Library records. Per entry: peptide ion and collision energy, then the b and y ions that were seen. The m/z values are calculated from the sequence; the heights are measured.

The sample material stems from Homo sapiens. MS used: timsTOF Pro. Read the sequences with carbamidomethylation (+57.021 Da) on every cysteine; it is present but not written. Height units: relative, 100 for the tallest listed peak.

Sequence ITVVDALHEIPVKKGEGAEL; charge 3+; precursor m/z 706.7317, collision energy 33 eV
{413.276, 19} (b4)
{489.766, 60} (b9 2+)
{514.293, 27} (y10 2+)
{528.303, 100} (b5)
{546.308, 70} (b10 2+)
{570.835, 42} (y11 2+)
{635.356, 48} (y12 2+)
{795.946, 39} (y15 2+)
{853.460, 73} (y16 2+)
{902.994, 65} (y17 2+)
{930.525, 34} (y9)
{952.528, 58} (y18 2+)
{978.525, 39} (b9)
{1003.052, 44} (y19 2+)
{1027.578, 92} (y10)
{1188.662, 25} (b11)
{1269.705, 11} (y12)
{1406.764, 65} (y13)
{1590.885, 10} (y15)

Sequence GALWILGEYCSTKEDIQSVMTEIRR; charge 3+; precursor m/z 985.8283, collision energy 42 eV
{287.177, 50} (y4 2+)
{428.229, 100} (b4)
{541.313, 68} (b5)
{654.397, 82} (b6)
{711.419, 57} (b7)
{976.980, 57} (y16 2+)
{1123.033, 13} (y18 2+)
{1151.544, 100} (y19 2+)
{1163.555, 56} (b10)
{1208.086, 62} (y20 2+)
{1264.628, 59} (y21 2+)

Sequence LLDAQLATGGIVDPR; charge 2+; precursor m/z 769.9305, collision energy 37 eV
{272.172, 79} (y2)
{342.202, 54} (b3)
{387.199, 59} (y3)
{413.239, 12} (b4)
{486.267, 44} (y4)
{541.298, 100} (b5)
{599.351, 90} (y5)
{654.382, 65} (b6)
{656.373, 56} (y6)
{713.394, 50} (y7)
{725.419, 51} (b7)
{814.442, 76} (y8)
{826.467, 69} (b8)
{883.488, 48} (b9)
{885.479, 48} (y9)
{940.510, 41} (b10)
{998.563, 63} (y10)
{1053.594, 33} (b11)
{1126.621, 49} (y11)
{1197.659, 22} (y12)
{1267.689, 33} (b13)
{1312.686, 46} (y13)
{1425.770, 30} (y14)

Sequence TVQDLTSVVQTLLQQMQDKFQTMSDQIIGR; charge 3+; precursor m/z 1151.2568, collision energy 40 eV
{329.182, 26} (b3)
{345.224, 55} (y3)
{444.209, 26} (b4)
{458.309, 57} (y4)
{557.293, 92} (b5)
{586.367, 100} (y5)
{648.324, 28} (y11 2+)
{658.341, 52} (b6)
{701.394, 52} (y6)
{712.372, 71} (y12 2+)
{745.373, 10} (b7)
{769.885, 83} (y13 2+)
{788.426, 56} (y7)
{833.914, 84} (y14 2+)
{844.441, 66} (b8)
{943.509, 44} (b9)
{963.464, 85} (y16 2+)
{1020.514, 22} (y9)
{1027.493, 63} (y17 2+)
{1084.035, 75} (y18 2+)
{1140.577, 71} (y19 2+)
{1148.573, 49} (y10)
{1152.599, 96} (b20 2+)
{1172.616, 28} (b11)
{1191.101, 28} (y20 2+)
{1216.628, 35} (b21 2+)
{1255.130, 72} (y21 2+)
{1295.641, 21} (y11)
{1304.665, 91} (y22 2+)
{1354.199, 70} (y23 2+)
{1397.715, 45} (y24 2+)
{1433.702, 20} (b25 2+)
{1448.239, 24} (y25 2+)
{1504.781, 10} (y26 2+)
{1526.842, 10} (b14)
{1554.273, 39} (b27 2+)
{1562.294, 60} (y27 2+)
{1610.815, 31} (b28 2+)
{1626.324, 20} (y28 2+)
{1654.901, 11} (b15)
{1666.822, 38} (y14)

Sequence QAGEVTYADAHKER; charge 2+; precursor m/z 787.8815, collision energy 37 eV
{386.167, 74} (b4)
{432.257, 70} (y3)
{485.235, 74} (b5)
{569.315, 54} (y4)
{586.283, 19} (b6)
{640.353, 42} (y5)
{755.379, 100} (y6)
{826.417, 77} (y7)
{989.480, 18} (y8)
{1090.528, 18} (y9)
{1143.506, 70} (b11)
{1189.596, 77} (y10)

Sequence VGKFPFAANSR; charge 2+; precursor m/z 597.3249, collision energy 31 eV
{285.192, 35} (b3)
{432.261, 38} (b4)
{447.231, 42} (y4)
{518.268, 27} (y5)
{665.337, 15} (y6)
{676.382, 20} (b6)
{747.419, 40} (b7)
{762.389, 100} (y7)
{909.458, 48} (y8)
{1019.531, 26} (b10)
{1037.553, 22} (y9)

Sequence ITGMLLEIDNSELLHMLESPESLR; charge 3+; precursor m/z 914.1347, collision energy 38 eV
{272.160, 34} (b3)
{375.235, 41} (y3)
{403.201, 39} (b4)
{504.278, 15} (y4)
{516.285, 100} (b5)
{599.798, 21} (y10 2+)
{601.330, 16} (y5)
{629.369, 41} (b6)
{688.362, 35} (y6)
{712.882, 35} (y12 2+)
{758.412, 65} (b7)
{817.405, 6} (y7)
{840.437, 15} (b15 2+)
{871.496, 6} (b8)
{877.941, 31} (y15 2+)
{905.958, 47} (b16 2+)
{930.489, 31} (y8)
{935.454, 26} (y16 2+)
{991.996, 57} (y17 2+)
{1056.518, 95} (y18 2+)
{1061.530, 23} (y9)
{1100.566, 15} (b10)
{1113.060, 43} (y19 2+)
{1169.602, 53} (y20 2+)
{1183.585, 30} (b21 2+)
{1198.589, 16} (y10)
{1235.122, 27} (y21 2+)
{1263.633, 56} (y22 2+)
{1311.673, 29} (y11)
{1314.156, 40} (y23 2+)
{1316.640, 41} (b12)

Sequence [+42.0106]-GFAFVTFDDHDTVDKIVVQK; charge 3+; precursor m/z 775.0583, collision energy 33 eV
{641.362, 100} (y11 2+)
{698.875, 100} (y12 2+)
{756.389, 72} (y13 2+)
{880.447, 45} (y15 2+)
{929.981, 72} (y16 2+)
{1003.515, 57} (y17 2+)
{1029.630, 11} (y9)
{1039.034, 32} (y18 2+)
{1112.568, 33} (y19 2+)
{1144.657, 26} (y10)

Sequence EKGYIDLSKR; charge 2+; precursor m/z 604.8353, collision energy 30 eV
{478.230, 79} (b4)
{503.330, 100} (y4)
{618.357, 70} (y5)
{731.441, 48} (y6)
{894.504, 82} (y7)
{951.526, 57} (y8)
{1079.621, 61} (y9)